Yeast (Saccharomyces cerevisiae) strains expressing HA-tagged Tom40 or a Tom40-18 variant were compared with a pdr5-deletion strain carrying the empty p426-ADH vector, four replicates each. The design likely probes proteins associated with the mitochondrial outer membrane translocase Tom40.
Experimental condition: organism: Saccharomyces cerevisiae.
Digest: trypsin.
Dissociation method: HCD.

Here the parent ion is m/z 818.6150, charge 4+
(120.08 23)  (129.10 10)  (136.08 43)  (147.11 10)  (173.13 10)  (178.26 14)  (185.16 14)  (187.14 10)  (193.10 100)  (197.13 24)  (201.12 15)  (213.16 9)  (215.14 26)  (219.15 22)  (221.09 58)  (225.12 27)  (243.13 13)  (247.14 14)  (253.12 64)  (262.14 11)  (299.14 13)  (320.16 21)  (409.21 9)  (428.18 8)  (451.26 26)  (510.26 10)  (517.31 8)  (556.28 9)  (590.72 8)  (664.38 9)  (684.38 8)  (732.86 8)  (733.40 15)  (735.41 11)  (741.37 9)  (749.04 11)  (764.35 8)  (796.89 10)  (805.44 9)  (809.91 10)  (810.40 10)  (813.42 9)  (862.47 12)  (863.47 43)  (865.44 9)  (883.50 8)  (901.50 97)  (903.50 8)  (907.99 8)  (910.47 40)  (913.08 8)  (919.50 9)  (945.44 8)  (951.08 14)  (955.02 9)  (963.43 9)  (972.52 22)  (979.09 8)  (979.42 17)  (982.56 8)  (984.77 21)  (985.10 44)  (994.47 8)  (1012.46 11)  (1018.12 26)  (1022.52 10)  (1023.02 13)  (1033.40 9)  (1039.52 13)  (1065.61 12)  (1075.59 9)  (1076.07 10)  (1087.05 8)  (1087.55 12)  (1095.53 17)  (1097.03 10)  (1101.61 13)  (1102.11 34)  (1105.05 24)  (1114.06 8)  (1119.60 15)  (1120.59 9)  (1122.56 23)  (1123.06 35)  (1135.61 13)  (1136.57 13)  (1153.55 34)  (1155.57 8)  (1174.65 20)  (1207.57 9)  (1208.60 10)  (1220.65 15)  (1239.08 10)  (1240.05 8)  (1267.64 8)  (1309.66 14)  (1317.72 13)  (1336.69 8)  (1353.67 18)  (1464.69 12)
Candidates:
  GYVTDM(+15.99)QHYQEMYQQSINEPEKFFDK: uncertain, 55%
  GYVTDMQHYQEM(+15.99)YQQSINEPEKFFDK: uncertain, 45%
These differ only in where the modification sits.
Annotation, taking the likeliest candidate: immonium F = 120.08 | y1-H2O = 129.10 | immonium Y = 136.08 | y1 = 147.11 | a2 = 193.10 | b2 = 221.09 | y2 = 262.14 | b3 = 320.16 | y3 = 409.21 | y4 = 556.28 | y5 = 684.38 | y12-NH3(2+) = 732.86 | y12(2+) = 741.37 | y13-NH3(2+) = 796.89 | y6 = 813.42 | y7 = 910.47 | y22(3+) = 951.08 | y23(3+) = 984.77 | y23(3+) isotope = 985.10 | y8 = 1039.52 | y9 = 1153.55 | y11 = 1353.67 | y12-NH3 = 1464.69